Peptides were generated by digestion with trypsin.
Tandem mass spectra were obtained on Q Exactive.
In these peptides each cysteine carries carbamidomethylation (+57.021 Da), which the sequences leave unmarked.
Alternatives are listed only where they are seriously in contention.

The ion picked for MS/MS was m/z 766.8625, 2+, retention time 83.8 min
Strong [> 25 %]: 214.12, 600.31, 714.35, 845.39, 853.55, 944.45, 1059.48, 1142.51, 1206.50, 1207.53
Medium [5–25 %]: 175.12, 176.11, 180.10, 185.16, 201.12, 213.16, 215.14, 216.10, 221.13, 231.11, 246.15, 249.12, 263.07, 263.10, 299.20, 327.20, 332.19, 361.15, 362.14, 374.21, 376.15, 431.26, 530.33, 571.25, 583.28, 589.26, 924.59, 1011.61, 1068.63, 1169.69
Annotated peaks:
175.12 y1 +R
246.15 y2 +A
374.21 y3 +Q
600.31 y5 +PE
714.35 y6 +N
845.39 y7 +M
944.45 y8 +V
1059.48 y9 +D
1206.50 y10 +M[Oxidation]
214.12 b3 +GGV
327.20 b4 +I
589.26 b6 +M[Oxidation]D
583.28 y5-NH3
1142.51 y10-CH4SO
571.25 b6-H2O
299.20 a4
185.16 int. VI-CO
213.16 int. VI
263.07 int. M[Oxidation]D
362.14 int. M[Oxidation]DV
376.15 int. IM[Oxidation]D
First choice: GGVIM[Oxidation]DVMNPEQAR
Estimated confidence: very high, 99%
Modifications: oxidation on M5
Chemical formula: C62H105N19O22S2
Calculated mass: 1531.7123 Da
Precursor mass error: -1.2 ppm
Matched intensity: 68%
Backbone bonds with an ion: 10 of 13
Measured neutral mass: 1531.710 Da
Order taken from the database: G1-V3, P10-E11